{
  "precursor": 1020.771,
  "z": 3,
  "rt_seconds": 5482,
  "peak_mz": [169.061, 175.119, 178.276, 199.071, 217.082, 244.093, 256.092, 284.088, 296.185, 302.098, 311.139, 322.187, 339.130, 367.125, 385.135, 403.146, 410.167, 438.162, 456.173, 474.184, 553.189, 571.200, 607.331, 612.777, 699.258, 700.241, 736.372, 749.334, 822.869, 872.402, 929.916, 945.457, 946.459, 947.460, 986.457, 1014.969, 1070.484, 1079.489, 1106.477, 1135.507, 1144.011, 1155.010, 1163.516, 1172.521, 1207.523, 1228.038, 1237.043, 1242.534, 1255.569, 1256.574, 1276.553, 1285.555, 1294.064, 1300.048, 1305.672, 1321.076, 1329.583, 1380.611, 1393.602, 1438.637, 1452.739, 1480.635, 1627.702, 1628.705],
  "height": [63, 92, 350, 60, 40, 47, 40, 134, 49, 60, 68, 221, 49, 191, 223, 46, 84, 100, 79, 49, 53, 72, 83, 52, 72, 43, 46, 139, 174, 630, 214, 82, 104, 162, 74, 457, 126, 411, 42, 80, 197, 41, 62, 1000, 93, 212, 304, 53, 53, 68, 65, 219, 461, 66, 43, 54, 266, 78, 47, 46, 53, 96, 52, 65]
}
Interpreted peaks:
169.061 b2-H2O
175.119 y1
199.071 internal N[Deamidated]T-H2O
217.082 internal N[Deamidated]T
244.093 internal NE
284.088 b3-H2O
302.098 b3
322.187 y2
385.135 b4-H2O
403.146 b4
456.173 b5-H2O
474.184 b5
571.200 b6-NH3
607.331 y4
612.777 y9 2+
699.258 b7-H2O
700.241 b7-NH3
736.372 y5
749.334 y11 2+
822.869 y12 2+
872.402 y13 2+
929.916 y14 2+
986.457 y15 2+
1014.969 y16 2+
1070.484 y17-H2O 2+
1079.489 y17 2+
1106.477 y8-NH3
1135.507 y18-NH3 2+
1144.011 y18 2+
1163.516 y19-H2O 2+
1172.521 y19 2+
1207.523 y9-NH3
1228.038 y20-H2O 2+
1237.043 y20 2+
1285.555 y21-NH3 2+
1294.064 y21 2+
1321.076 y22-NH3 2+
1329.583 y22 2+
1393.602 y10-NH3
1480.635 y11-NH3
1627.702 y12-NH3
1628.705 y12-NH3 iso1
Suggested sequence: EGN[Deamidated]TANEGEEGLDVFSWTEEEEREFR
Estimated confidence: 98%
Formula: C129H186N34O53
Calculated monoisotopic mass: 3059.2904 Da
Explained intensity: 79%
Bonds covered: 18 of 25
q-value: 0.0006
From protein: DNA replication licensing factor MCM2 (MCM2, P29469)
Protein's organism: Saccharomyces cerevisiae
Neutral mass: 3059.291 Da
Order taken from the database: E1-N3, S16-W17, T18-E21, R23-E24

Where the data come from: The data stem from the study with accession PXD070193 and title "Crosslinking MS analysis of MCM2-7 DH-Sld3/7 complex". Organism of origin: Saccharomyces cerevisiae. Proteolysis was carried out with trypsin. Source instrument: Orbitrap Fusion Lumos.